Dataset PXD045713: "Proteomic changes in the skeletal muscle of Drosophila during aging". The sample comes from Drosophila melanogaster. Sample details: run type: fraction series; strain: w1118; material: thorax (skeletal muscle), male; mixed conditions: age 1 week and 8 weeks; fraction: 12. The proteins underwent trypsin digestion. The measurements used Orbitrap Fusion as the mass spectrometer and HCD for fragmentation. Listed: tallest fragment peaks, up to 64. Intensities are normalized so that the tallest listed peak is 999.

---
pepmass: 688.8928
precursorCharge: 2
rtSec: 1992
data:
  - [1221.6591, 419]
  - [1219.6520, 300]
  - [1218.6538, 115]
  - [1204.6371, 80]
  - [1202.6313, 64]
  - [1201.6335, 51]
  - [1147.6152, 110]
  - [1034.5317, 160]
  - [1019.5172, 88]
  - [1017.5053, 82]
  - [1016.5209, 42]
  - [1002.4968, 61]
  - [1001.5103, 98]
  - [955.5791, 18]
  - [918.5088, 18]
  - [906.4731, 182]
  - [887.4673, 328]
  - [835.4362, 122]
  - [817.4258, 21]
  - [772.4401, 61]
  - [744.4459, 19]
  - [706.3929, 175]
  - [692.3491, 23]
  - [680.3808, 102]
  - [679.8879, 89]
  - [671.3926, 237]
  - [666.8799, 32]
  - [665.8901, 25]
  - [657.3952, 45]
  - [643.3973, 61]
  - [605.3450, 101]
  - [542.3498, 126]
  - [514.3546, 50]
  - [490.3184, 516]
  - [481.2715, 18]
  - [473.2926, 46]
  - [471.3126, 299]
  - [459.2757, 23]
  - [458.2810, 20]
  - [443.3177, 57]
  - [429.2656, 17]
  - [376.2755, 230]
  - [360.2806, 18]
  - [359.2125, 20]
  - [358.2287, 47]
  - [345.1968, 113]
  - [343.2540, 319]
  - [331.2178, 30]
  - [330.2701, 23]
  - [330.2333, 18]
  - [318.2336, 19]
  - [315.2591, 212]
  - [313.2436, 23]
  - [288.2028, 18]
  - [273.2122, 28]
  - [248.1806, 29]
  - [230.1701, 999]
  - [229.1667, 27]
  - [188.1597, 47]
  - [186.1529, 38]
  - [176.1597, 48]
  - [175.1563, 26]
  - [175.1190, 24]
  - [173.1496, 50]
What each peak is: intact tag (230.1701), a1 (315.2591), b1 (343.2540), y1 (376.2755), a2 (443.3177), b2 (471.3126), y2-NH3 (473.2926), y2 (490.3184), a3 (514.3546), b3 (542.3498), y3 (605.3450), a4 (643.3973), b4 (671.3926), precursor-H2O^2 (679.8879), precursor-NH3^2 (680.3808), y4 (706.3929), a5 (744.4459), b5 (772.4401), y5-H2O (817.4258), y5 (835.4362), b6 (887.4673), y6 (906.4731), b7 (1001.5103), y7-H2O (1016.5209), y7-NH3 (1017.5053), y7 (1034.5317)
Proposed peptides:
#1 [TMT6plex]-LQAETDNK[TMT6plex] [firm]
Mods: a TMT 6/10/11-plex tag on the N-terminus and a TMT 6/10/11-plex tag on K8
Chemical formula: C53[13C]8H103N13[15N]2O20
Explained intensity: 69%
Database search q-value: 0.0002
Order taken from the database: none